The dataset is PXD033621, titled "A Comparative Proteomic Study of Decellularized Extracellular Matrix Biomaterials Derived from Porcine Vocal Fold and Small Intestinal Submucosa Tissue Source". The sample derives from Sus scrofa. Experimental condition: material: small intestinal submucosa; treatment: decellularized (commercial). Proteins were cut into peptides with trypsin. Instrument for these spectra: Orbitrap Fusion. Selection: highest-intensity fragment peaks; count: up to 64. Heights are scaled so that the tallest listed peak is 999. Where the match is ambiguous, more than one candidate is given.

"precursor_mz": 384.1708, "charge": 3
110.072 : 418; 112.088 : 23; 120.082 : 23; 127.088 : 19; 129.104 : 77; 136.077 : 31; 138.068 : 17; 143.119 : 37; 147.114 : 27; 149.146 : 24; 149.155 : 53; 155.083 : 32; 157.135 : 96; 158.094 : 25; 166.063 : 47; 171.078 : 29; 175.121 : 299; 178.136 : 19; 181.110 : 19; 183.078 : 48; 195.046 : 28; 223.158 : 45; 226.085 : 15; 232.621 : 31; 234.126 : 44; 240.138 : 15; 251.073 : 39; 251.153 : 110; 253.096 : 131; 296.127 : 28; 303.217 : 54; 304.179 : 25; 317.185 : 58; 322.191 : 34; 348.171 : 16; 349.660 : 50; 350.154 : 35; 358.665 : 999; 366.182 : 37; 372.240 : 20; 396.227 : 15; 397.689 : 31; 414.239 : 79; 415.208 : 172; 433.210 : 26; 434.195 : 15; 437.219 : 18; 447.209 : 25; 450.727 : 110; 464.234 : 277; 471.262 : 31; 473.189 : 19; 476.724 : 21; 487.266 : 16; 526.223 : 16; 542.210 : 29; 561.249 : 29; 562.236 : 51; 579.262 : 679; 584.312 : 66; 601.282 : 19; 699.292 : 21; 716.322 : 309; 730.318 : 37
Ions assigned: 175.121: y1 +R; 303.217: y2 +K; 464.234: y3 +C[+58.0055]; 232.621: y3²⁺; 579.262: y4 +D; 716.322: y5 +H; 358.665: y5²⁺; 415.208: y6²⁺ +L; 450.727: y7²⁺ +A; 526.223: y8²⁺ +C[+47.9847]; 251.073: b2 +VC[+47.9847]; 158.094: y1-NH3; 447.209: y3-NH3; 561.249: y4-H2O; 562.236: y4-NH3; 699.292: y5-NH3; 349.660: y5-H2O²⁺; 350.154: y5-NH3²⁺; 223.158: int(LH-CO); 251.153: int(LH); 253.096: int(HD); 322.191: int(ALH); 366.182: int(LHD); 437.219: int(ALHD); 473.189: int(C[+47.9847]ALH); 542.210: int(HDC[+58.0055]K); 110.072: imm H; 112.088: imm R-NH3
Best match: VC[+47.9847]ALHDC[+58.0055]KR 0.90
Precursor mass error: -0.1 ppm; Matched intensity: 77%; Bonds covered: 8 of 8; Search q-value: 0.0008; Precursor neutral mass: 1149.491 Da